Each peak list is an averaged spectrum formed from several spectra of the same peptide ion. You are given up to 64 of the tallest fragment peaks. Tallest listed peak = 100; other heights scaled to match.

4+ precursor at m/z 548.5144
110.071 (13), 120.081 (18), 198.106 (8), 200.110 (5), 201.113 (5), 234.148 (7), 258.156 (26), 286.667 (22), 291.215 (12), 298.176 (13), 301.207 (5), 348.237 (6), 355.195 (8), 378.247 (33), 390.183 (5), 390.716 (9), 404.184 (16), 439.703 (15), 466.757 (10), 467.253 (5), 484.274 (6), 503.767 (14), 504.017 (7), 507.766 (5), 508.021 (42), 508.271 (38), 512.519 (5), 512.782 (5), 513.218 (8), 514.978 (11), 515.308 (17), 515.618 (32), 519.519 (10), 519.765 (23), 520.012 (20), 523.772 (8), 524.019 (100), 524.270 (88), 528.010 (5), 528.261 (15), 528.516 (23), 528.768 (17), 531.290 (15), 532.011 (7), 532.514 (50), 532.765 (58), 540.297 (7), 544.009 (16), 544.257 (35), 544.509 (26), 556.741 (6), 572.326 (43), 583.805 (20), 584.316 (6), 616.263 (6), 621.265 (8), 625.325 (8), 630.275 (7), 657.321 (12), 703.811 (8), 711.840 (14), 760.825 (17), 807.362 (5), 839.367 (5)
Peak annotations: 291.22: y1+; 378.25: y2+; 515.31: y3+; 258.16: y3++; 572.33: y4+; 286.67: y4++; 466.76: y7++; 540.30: y8++; 583.81: y9++; 657.32: y10++; 301.21: b1+; 807.36: b5+; 404.18: b5++; 439.70: b6++; 513.22: b7++; 556.74: b8++; 630.28: b9++; 703.81: b10++; 760.83: b11++; 531.29: y8-H2O++; 625.33: y10-CH4SO++; 234.15: b3-H3PO4++; 298.18: b4-H3PO4++; 355.20: b5-H3PO4++; 390.72: b6-H3PO4++; 621.27: b9-H2O++; 711.84: b11-H3PO4++; 524.02: p-H3PO4++++; 532.51: p-CH4SO++++; 544.01: p-H2O++++; 544.26: p-NH3++++; 110.07: Imm-H; 120.08: Imm-F; 467.25: y7++ iso1; 524.27: p-H3PO4++++ iso1; 532.77: p-CH4SO++++ iso1; 544.51: p-NH3++++ iso1; 584.32: y9++ iso1
Suggested sequence: (+144.10)-RPS(+79.97)QNAM(+15.99)SFFNVGHSK(+144.10)
Confidence in the match: 99%
Other candidates: none in contention
Modifications: an iTRAQ 4-plex tag on the N-terminus, phosphorylation on S3, oxidation on M7 and an iTRAQ 4-plex tag on K16
Theoretical neutral mass: 2190.0285 Da
Cleavages seen: 12 of 15
Protein: Oxysterol-binding protein-related protein 11 (Osbpl11, Q8CI95)
Location: 192-207
Order taken from the database: P2-N5

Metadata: Sample from Mus musculus. The peptide ions were fragmented by HCD.